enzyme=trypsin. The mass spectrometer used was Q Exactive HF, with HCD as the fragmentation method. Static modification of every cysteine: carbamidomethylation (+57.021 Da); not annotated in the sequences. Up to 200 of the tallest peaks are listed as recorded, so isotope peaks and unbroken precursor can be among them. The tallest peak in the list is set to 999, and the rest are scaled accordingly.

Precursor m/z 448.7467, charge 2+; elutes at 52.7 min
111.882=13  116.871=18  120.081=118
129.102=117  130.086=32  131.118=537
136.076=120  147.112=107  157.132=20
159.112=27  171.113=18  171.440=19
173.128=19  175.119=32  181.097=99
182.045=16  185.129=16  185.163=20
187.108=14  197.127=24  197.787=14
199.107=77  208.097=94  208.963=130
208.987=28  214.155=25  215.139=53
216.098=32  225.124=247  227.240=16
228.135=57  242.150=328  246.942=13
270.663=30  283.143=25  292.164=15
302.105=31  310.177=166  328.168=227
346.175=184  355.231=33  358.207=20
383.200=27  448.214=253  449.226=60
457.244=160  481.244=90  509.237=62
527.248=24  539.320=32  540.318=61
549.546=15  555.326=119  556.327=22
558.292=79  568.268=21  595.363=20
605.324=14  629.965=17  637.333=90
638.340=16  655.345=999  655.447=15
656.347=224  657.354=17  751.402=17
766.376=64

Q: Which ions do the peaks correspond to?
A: 147.112 y1 +K | 310.177 y2 +Y | 457.244 y3 +F | 558.292 y4 +T | 655.345 y5 +P | 242.150 b2 +LQ | 129.102 y1-H2O | 130.086 y1-NH3 | 292.164 y2-H2O | 637.333 y5-H2O | 766.376 y6-NH3 | 383.200 y6-H2O²⁺ | 225.124 b2-NH3 | 214.155 a2 | 171.113 int. PT-CO | 181.097 int. PT-H2O | 199.107 int. PT | 346.175 int. PTF | 509.237 int. PTFY | 120.081 imm F | 136.076 imm Y | 638.340 y5-H2O isotope | 656.347 y5 isotope | 657.354 y5 2nd isotope

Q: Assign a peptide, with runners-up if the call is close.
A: LQPTFYK
Estimated probability: 99%